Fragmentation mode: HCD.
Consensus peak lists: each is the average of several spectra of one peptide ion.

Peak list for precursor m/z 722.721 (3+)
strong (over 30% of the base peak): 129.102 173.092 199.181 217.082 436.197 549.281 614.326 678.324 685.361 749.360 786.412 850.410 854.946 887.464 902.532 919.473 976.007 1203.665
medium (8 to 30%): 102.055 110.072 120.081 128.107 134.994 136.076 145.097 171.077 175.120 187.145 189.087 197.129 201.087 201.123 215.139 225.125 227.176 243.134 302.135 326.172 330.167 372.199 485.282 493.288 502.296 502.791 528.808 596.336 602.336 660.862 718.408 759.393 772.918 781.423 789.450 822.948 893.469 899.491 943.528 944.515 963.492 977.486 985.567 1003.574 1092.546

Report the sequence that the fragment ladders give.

Precursor (3+) at m/z 722.721: neutral mass 2165.141 Da.

Reading the y ions from the C-terminus, with water plus a proton (19.018) as the start:
y1 175.120: +156.102 = R
y3 436.197: +261.077 = a gap that may be M(+15.99) + N (this step gives no order)
y4 549.281: +113.084 = L/I
y5 678.324: +129.043 = E
y6 749.360: +71.036 = A
y7 850.410: +101.050 = T
y8 963.492: +113.082 = L/I
y9 1092.546: +129.054 = E
Subtracting the last y ion from MH+: 1073.60 = unidentified residues

Reading from the N-terminal end, the b series starts at a proton (1.007):
b2 227.176: +226.169 = maybe L/I + L/I
b ion 718.408: +491.232 = unidentified residues
b ion 789.450: +71.042 = A
b ion 902.532: +113.082 = L/I
b ion 1003.574: +101.042 = T
b ion 1203.665: +200.091 = a gap that may be A + E (this step gives no order)

Joining the ladders at b 1003.574 and y 1092.546: 71.04 = A

These singly charged ions give only part of the sequence: <226.169><491.232>ALTAELTAEL<261.077>R. L = Leu or Ile.

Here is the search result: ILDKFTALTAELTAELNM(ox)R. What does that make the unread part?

226.169 = IL (calculated 226.168)
491.232 = DKFT (calculated 491.238)
261.077 = NM(ox) (calculated 261.078)
Total: 2165.140 Da calculated, 2165.141 Da from the precursor.

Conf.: secure
Peak assignments:
mz,ion
102.055,imm. E
120.081,imm. F
145.097,internal-TA-CO
173.092,internal-TA
175.120,y1
187.145,internal-LT-CO
197.129,internal-LT-H2O
199.181,a2
201.087,internal-AE
215.139,internal-LT
225.125,internal-EL-H2O
227.176,b2
243.134,internal-EL
302.135,internal-TAE
372.199,y3-CH4SO
436.197,y3
485.282,y4-CH4SO
493.288,b9-H2O^2+
502.296,b9^2+
502.791,b9^2+ M+1
528.808,b10-H2O^2+
549.281,y4
602.336,b11^2+
614.326,y5-CH4SO
678.324,y5
685.361,y6-CH4SO
718.408,b6
749.360,y6
786.412,y7-CH4SO
789.450,b7
850.410,y7
899.491,y8-CH4SO
902.532,b8
963.492,y8
985.567,b9-H2O
1003.574,b9
1092.546,y9
1203.665,b11